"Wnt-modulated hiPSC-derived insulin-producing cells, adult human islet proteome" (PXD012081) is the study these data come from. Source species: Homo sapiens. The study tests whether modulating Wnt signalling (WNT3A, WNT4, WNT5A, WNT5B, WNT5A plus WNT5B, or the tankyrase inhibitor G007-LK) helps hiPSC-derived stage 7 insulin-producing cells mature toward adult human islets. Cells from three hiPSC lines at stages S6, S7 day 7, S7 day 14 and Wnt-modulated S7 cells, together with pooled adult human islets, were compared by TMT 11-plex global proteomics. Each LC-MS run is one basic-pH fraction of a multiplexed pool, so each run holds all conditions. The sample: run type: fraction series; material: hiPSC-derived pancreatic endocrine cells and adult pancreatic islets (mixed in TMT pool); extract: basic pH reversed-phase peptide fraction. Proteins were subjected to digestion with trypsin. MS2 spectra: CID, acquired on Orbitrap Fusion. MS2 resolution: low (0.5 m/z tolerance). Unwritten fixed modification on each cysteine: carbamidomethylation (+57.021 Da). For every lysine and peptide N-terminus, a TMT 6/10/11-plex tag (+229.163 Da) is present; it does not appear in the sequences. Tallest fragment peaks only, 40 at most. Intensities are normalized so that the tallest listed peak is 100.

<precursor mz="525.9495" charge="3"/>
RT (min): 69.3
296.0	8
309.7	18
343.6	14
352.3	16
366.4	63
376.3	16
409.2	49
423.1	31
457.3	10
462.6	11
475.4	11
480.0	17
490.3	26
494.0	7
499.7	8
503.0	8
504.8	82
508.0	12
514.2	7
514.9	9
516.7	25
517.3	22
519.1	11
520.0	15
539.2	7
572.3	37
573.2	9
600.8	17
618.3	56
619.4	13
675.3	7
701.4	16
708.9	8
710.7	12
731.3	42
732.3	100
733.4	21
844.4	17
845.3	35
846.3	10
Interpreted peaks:
732.3,y5
366.4,y5(2+) or b4(2+)
618.3,b3
409.2,y3
572.3,y4
845.3,y6
423.1,y6(2+) or b5(2+)
490.3,b2
733.4,y5 13C
844.4,b5
480.0,y7(2+)
701.4,b9(2+)
520.0,precursor-H2O(3+)
619.4,b3 13C
846.3,y6 13C
573.2,y4 13C
503.0,b6(2+)
494.0,b6-H2O(2+)
Potential peptides:
  LM[Oxidation]QLICYPHR 99%
Modified residues: oxidation on M2
Molecular formula: C67[13C]4H115N18[15N]O17S2
Mass error: +0.2 ppm
Intensity explained: 59%
Bonds covered: 7 of 9
Protein: Mediator of RNA polymerase II transcription subunit 12 (MED12, Q93074)
Residues: 1320-1329
Measured neutral mass: 1574.827 Da
Order taken from the database: L1-M2, P8-H9